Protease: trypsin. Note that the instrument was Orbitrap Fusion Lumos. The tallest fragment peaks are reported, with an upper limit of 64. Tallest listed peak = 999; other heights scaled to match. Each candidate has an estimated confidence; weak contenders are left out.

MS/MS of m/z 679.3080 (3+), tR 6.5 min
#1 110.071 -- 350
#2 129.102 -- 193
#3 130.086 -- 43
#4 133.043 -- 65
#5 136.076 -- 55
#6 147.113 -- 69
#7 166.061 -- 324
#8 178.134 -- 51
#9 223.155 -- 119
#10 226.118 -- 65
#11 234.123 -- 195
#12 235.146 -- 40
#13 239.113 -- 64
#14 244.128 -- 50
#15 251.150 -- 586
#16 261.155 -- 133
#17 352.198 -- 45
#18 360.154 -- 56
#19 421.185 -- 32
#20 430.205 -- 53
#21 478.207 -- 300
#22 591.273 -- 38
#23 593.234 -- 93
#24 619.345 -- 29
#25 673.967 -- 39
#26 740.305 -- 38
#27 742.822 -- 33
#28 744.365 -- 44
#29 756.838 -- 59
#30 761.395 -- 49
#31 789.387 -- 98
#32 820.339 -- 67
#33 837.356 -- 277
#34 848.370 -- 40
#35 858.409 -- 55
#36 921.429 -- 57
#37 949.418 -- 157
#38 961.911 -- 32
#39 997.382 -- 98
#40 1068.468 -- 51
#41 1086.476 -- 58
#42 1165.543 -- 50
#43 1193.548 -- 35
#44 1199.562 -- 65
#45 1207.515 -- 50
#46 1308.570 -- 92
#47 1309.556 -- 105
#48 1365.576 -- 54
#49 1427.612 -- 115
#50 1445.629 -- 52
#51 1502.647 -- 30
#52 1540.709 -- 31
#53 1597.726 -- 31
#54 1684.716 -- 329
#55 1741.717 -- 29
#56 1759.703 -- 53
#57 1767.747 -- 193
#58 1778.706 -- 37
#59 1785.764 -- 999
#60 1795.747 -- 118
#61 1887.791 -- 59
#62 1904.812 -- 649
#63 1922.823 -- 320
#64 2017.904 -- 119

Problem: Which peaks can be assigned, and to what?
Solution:
y1 +K 147.113
y2 +N 261.155
y3 +C[Carbamidomethyl] 421.185
y4 +G 478.207
y5 +D 593.234
y6 +F 740.305
y7 +P 837.356
y8 +C[Carbamidomethyl] 997.382
y12++ 756.838
y14 +GD 1684.716
y15 +T 1785.764
y16 +H 1922.823
y16++ 961.911
b2 +IH 251.150
b3 +T 352.198
b10 1199.562
y1-H2O 129.102
y1-NH3 130.086
y2-NH3 244.128
y15-H2O 1767.747
y16-H2O 1904.812
b10-H2O++ 591.273
b13-H2O 1540.709
b14-H2O 1597.726
a2 223.155
int HT 239.113
int PFD 360.154
int TGDR 430.205
imm(H) 110.071
imm(C(cam)) 133.043
imm(Y) 136.076

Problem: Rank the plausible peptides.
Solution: IHTGDRPYVC[Carbamidomethyl]PFDGC[Carbamidomethyl]NK, 99%

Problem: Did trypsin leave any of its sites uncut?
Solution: None were missed.

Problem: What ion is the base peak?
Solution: The ion y15 gives the peak at m/z 1785.764; it corresponds to the last 15 residues (TGDRPYVCPFDGCNK), charge 1+.

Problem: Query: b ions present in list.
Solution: b2, b3 and b10.